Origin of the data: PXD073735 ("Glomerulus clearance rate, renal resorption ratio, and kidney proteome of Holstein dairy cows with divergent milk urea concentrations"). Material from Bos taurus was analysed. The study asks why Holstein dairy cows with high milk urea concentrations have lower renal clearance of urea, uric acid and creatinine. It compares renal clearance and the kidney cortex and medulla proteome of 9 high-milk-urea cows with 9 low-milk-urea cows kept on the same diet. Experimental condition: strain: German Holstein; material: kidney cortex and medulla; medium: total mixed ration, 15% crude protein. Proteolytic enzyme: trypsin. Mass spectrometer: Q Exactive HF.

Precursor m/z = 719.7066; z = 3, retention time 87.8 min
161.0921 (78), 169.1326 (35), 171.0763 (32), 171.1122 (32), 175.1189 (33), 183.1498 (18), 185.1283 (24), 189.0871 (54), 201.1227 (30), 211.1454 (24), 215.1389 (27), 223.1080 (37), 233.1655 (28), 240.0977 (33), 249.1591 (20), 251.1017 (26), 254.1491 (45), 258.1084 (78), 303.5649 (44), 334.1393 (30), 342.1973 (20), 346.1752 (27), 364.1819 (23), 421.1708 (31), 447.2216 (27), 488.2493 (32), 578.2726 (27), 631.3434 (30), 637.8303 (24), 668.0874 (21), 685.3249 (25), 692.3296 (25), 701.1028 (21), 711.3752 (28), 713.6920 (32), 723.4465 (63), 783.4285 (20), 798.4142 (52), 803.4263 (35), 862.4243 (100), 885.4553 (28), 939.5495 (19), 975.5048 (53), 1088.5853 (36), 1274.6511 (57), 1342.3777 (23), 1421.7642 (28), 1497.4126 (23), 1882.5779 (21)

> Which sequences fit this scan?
{"TSSYLALFGEILGLNHFM(ox)K": "99%"}

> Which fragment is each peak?
578.27: y4; 692.33: y5; 862.42: y7; 975.50: y8; 488.25: y8^2+; 1088.59: y9; 1274.65: y11; 637.83: y11^2+; 711.38: y12^2+; 803.43: y14^2+; 189.09: b2; 171.08: b2-H2O; 258.11: b3-H2O; 421.17: b4-H2O; 161.09: a2; 713.69: precursor-H2O^3+; 171.11: int LG; 185.13: int LA; 223.11: int SY-CO; 251.10: int SY; 334.14: int FGE; 447.22: int LFGE

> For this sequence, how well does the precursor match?
With a calculated m/z of 719.7065, the error comes to +0.2 ppm.

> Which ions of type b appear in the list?
b2.

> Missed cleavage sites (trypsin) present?
Zero missed sites.

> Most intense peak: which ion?
The ion observed at m/z 862.4243 is y7. It represents the last 7 residues (GLNHFMK), charge 1+.